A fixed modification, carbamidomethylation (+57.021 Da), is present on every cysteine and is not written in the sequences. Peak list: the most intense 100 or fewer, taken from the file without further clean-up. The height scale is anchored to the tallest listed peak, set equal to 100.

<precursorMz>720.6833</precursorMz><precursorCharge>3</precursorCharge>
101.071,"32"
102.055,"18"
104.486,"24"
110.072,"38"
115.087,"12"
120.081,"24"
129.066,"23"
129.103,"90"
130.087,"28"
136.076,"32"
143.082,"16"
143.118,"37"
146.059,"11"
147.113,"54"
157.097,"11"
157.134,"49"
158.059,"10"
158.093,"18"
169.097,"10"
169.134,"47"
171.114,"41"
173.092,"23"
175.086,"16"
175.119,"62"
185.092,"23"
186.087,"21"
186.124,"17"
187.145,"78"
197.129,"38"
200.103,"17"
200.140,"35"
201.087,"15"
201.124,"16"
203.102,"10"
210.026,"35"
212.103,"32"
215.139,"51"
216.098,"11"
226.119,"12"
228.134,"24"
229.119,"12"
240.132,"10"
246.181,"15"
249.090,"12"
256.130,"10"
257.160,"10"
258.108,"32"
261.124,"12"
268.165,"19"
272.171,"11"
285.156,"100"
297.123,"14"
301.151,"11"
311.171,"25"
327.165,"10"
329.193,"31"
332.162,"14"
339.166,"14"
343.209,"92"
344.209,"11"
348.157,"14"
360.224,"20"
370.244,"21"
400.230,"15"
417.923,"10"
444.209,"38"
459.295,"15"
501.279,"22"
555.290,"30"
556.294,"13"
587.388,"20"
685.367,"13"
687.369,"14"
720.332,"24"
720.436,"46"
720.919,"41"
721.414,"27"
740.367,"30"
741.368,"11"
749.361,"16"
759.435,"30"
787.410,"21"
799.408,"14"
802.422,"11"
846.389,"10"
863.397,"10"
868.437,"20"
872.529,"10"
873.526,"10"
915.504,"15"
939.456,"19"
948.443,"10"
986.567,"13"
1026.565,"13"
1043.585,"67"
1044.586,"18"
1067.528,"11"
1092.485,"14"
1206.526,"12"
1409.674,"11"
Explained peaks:
y1: 175.119
y2: 272.171
y3: 329.193
y4: 400.230
y5: 501.279
y7: 749.361
y8: 863.397
y11: 1206.526
b2: 215.139
b8: 687.369
y1-17: 158.093
y7-64: 685.367
y8-64: 799.408
y8-17: 846.389
y14-64: 1409.674
b2-18: 197.129
a2: 187.145
Plausible peptides:
1. TLTTAAGAPVADNNNTM(+15.99)TAGPR 90%
Modifications: oxidation on M17; Theoretical neutral mass: 2159.0277 Da; Intensity explained: 18%; Organism: Bordetella bronchiseptica; Measured neutral mass: 2159.028 Da; Residues the ladder does not order: T1-L2, T3-A8, P9-A11, D12-N14, T16-M17

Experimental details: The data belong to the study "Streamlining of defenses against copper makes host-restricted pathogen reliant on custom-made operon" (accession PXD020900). The sample is from Bordetella bronchiseptica. Experimental condition: material: cells; medium: Stainer-Scholte medium. Proteins were proteolysed with trypsin. Mass spectrometer used: Q Exactive.